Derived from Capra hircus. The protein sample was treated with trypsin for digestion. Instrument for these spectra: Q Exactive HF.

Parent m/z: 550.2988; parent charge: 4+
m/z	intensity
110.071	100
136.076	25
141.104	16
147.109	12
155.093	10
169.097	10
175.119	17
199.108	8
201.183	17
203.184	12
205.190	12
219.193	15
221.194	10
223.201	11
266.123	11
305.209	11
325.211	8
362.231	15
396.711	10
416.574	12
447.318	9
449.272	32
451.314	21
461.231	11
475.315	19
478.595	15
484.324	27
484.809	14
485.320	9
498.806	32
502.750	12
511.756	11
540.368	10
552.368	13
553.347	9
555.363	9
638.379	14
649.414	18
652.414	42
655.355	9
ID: HQLYIHETVNSNIPTK[iTRAQ8plex] [99%]
Mods: an iTRAQ 8-plex tag on K16; Chemical formula: C91[13C]7H156N27[15N]O29; Calculated mass: 2197.1798 Da; Explained intensity: 37%; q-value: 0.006; From protein: Fibrinogen beta chain (FGB, A0A452ENA3); Protein positions: 182-197; Measured neutral mass: 2197.166 Da; Order not fixed by the main ion series: H1-Q2, L3-I5, V9-I13
Fragment ions: imm(H) 110.07, imm(Y) 136.08, y1 451.31, y3 649.41, y2 552.37, b8-H2O^2 502.75, b8^2 511.76, b2 266.12, b7^2 461.23, b6^2 396.71, b5 655.36, y3^2 325.21